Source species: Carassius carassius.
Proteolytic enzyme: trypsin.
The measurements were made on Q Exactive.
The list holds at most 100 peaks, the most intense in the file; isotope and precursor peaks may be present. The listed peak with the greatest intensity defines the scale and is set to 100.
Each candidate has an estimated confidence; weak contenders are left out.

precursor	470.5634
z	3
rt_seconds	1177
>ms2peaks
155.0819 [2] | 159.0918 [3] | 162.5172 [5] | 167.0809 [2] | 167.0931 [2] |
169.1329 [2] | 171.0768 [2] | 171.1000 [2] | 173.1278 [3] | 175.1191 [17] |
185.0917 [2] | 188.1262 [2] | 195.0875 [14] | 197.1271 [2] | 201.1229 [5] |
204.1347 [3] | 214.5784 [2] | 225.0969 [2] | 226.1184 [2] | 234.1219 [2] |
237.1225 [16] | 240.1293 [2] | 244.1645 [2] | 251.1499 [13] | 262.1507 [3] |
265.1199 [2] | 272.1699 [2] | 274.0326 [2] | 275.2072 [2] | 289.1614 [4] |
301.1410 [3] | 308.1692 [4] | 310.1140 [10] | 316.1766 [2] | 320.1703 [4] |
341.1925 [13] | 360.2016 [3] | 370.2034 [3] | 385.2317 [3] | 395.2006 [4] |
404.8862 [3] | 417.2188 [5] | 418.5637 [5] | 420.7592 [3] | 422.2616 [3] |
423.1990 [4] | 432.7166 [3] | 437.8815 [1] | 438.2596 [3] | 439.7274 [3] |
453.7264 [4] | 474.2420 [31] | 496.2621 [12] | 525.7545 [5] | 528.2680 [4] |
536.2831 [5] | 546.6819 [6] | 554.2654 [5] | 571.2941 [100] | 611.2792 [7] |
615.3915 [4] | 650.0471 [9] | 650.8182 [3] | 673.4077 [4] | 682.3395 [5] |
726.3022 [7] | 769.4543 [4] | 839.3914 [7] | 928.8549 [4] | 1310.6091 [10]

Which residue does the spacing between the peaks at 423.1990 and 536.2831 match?
Spacing 113.0841 -> leucine or isoleucine (L/I), residue mass 113.0841.

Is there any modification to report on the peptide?
No modification to report.

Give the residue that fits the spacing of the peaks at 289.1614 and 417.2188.
Gap of 128.0574 observed, consistent with residue mass 128.0586 for glutamine (Q).

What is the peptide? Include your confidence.
LDGHLSTDPGQNR
Chance of being right: 0.99

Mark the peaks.
155.0819 is int(PG); 167.0931 is int(GH-CO); 175.1191 is y1; 195.0875 is int(GH); 201.1229 is a2; 251.1499 is int(HL); 289.1614 is y2; 308.1692 is int(GHL); 310.1140 is int(DGH); 395.2006 is a4; 417.2188 is y3; 423.1990 is b4; 474.2420 is y4; 536.2831 is b5; 554.2654 is y5-NH3; 571.2941 is y5; 839.3914 is b8

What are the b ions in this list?
b4, b5 and b8.

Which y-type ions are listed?
y1, y2, y3, y4 and y5.